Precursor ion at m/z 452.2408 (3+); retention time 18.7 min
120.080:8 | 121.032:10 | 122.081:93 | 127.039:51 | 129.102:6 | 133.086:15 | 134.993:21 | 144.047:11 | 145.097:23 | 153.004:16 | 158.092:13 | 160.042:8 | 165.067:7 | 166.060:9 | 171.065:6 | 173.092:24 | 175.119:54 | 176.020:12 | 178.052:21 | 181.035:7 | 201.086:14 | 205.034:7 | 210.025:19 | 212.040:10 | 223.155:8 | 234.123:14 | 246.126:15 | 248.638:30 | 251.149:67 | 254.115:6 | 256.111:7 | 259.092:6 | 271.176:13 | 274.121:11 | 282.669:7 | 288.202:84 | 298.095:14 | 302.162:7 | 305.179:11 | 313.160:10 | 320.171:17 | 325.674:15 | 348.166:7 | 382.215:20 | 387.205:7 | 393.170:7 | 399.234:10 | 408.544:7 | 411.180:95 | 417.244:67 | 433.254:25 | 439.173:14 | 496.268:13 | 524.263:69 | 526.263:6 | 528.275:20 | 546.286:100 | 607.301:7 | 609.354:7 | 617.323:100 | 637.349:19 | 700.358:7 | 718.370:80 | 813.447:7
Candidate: LHC(+57.02)LLTAEELR (very strong)
Modifications: carbamidomethylation on C3
Molecular formula: C58H99N17O18S
Error: -5.1 ppm
Share of listed intensity explained: 63%
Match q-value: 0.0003
Organism: Mus musculus
Measured neutral mass: 1353.701 Da
Fragment annotation: 175.12 -> y(1), 288.20 -> y(2), 417.24 -> y(3), 546.29 -> y(4), 617.32 -> y(5), 718.37 -> y(6), 251.15 -> b(2), 411.18 -> b(3), 524.26 -> b(4), 637.35 -> b(5), 158.09 -> y(1)-NH3, 271.18 -> y(2)-NH3, 399.23 -> y(3)-H2O, 528.28 -> y(4)-H2O, 700.36 -> y(6)-H2O, 813.45 -> y(7)-H2O, 393.17 -> b(3)-H2O, 223.16 -> a(2), 496.27 -> a(4), 609.35 -> a(5), 145.10 -> TA-CO internal, 173.09 -> TA internal, 201.09 -> AE internal, 246.13 -> C(+57.02)L-CO internal, 259.09 -> EE internal, 274.12 -> C(+57.02)L internal, 298.10 -> HC(+57.02) internal, 387.21 -> C(+57.02)LL internal

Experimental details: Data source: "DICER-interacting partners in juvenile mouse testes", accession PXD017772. The sample was taken from Mus musculus. Conditions of this sample: material: testis lysate; time: 17-18 days postpartum; treatment: anti-DICER immunoprecipitation; extract: immunoprecipitate, on-bead trypsin digest. Peptides were produced with trypsin as the protease. The mass spectrometer used was Q Exactive HF-X, with HCD as the fragmentation method.